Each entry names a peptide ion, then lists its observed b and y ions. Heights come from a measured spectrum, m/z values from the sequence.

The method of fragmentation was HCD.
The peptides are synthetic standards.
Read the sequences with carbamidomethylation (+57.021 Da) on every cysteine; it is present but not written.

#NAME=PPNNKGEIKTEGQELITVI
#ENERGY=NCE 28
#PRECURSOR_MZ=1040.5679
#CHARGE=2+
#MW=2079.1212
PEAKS
423.199(414) [b4]
551.294(788) [b5]
697.357(636) [b13^2+]
737.358(549) [b7]
761.878(1798) [b14^2+]
818.420(7583) [b15^2+]
850.442(1143) [b8]
874.963(10000) [b16^2+]
925.486(5830) [b17^2+]
975.021(6499) [b18^2+]
978.537(974) [b9]
1079.584(419) [b10]
1208.627(592) [b11]

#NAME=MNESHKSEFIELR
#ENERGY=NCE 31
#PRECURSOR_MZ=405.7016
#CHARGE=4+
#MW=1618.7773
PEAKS
144.605(30) [y2^2+]
175.119(2988) [y1]
246.091(696) [b2]
265.668(242) [y4^2+]
288.203(5693) [y2]
339.203(183) [y5^2+]
364.159(131) [b9^3+]
375.133(225) [b3]
407.679(63) [b7^2+]
417.246(10000) [y3]
472.201(524) [b8^2+]
496.920(145) [y12^3+]
511.287(148) [y8^2+]
530.330(1976) [y4]
545.735(572) [b9^2+]
579.817(255) [y9^2+]
599.224(194) [b5]
623.333(2729) [y10^2+]
677.398(572) [y5]
687.854(64) [y11^2+]
727.319(172) [b6]
806.441(150) [y6]
893.473(529) [y7]
943.394(258) [b8]
1021.568(220) [y8]
1090.462(59) [b9]

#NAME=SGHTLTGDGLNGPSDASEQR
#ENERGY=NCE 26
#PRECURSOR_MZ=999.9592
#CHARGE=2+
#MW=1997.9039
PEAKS
175.119(1406) [y1]
282.120(5312) [b3]
303.178(3665) [y2]
383.167(5508) [b4]
496.251(5654) [b5]
519.252(2051) [y4]
590.289(4258) [y5]
597.299(4197) [b6]
654.321(1339) [b7]
769.348(6289) [b8]
826.369(1659) [b9]
889.401(2396) [y8]
927.932(10000) [y18^2+]
939.453(3564) [b10]
946.422(8066) [y9]
1053.496(3604) [b11]
1060.465(6929) [y10]
1230.571(6270) [y12]
1345.598(2537) [y13]
1402.619(9341) [y14]
1409.629(1935) [b15]
1503.667(9839) [y15]
1616.751(3608) [y16]
1717.799(3123) [y17]